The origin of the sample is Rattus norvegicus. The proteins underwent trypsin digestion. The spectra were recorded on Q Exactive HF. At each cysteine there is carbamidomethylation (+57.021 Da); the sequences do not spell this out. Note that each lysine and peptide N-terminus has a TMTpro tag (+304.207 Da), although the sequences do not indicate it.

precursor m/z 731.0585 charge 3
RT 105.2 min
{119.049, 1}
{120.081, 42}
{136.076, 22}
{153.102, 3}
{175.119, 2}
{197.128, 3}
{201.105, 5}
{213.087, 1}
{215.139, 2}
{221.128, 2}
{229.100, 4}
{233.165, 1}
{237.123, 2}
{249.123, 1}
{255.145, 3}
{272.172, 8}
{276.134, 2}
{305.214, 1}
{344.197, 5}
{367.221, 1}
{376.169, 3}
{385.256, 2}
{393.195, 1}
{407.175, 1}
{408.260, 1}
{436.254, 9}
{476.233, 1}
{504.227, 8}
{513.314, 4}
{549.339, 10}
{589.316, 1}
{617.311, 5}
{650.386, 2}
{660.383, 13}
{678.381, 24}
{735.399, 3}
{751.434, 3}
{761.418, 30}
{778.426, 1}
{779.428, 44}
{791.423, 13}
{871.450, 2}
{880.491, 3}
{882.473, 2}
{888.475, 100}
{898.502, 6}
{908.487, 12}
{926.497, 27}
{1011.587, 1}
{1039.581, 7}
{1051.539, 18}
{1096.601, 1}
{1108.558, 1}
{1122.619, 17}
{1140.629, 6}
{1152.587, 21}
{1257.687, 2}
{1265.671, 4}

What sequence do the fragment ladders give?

Precursor record: m/z 731.0585 | charge 3+ | neutral mass 2190.154 Da.

The y-ion series, read from the C-terminus, with a start of 19.018 (water plus a proton):
y1 175.119: +156.101 = R
y2 272.172: +97.053 = P
y3 385.256: +113.084 = L/I
y4 513.314: +128.058 = Q
y5 660.383: +147.069 = F
y6 791.423: +131.040 = M
y7 888.475: +97.052 = P
y8 1051.539: +163.064 = Y
y9 1152.587: +101.048 = T
y10 1265.671: +113.084 = L/I
Delta mass, final y ion to intact peptide (MH+): 925.49 = an open gap

b-ion ladder, read starting at the N-terminus, from a single proton (1.007):
b1 436.254: +435.247 = M with the terminal +304.21
b2 549.339: +113.085 = L/I
b3 678.381: +129.042 = E
b4 779.428: +101.047 = T
b5 926.497: +147.069 = F
b6 1039.581: +113.084 = L/I
b7 1140.629: +101.048 = T

Matched peptide: MLETFLTYPMFQIPR. Calculated mass: 2190.154 Da. The mass differences alone cannot distinguish L from I.

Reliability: 0.99
Fragment annotation: 120.081 = immonium F, 136.076 = immonium Y, 175.119 = y1, 197.128 = LT-H2O internal, 201.105 = PM-CO internal, 215.139 = LT internal, 221.128 = TF-CO internal, 229.100 = PM internal, 249.123 = TF internal, 255.145 = y2-NH3, 272.172 = y2, 276.134 = FQ internal, 305.214 = intact tag, 376.169 = PMF internal, 385.256 = y3, 407.175 = MFQ internal, 408.260 = a1, 436.254 = b1, 504.227 = PMFQ internal, 513.314 = y4, 549.339 = b2, 617.311 = PMFQI internal, 650.386 = a3, 660.383 = y5, 678.381 = b3, 751.434 = a4, 761.418 = b4-H2O, 779.428 = b4, 791.423 = y6, 871.450 = y7-NH3, 888.475 = y7, 898.502 = a5, 908.487 = b5-H2O, 926.497 = b5, 1011.587 = a6, 1039.581 = b6, 1051.539 = y8, 1122.619 = b7-H2O, 1140.629 = b7, 1152.587 = y9, 1265.671 = y10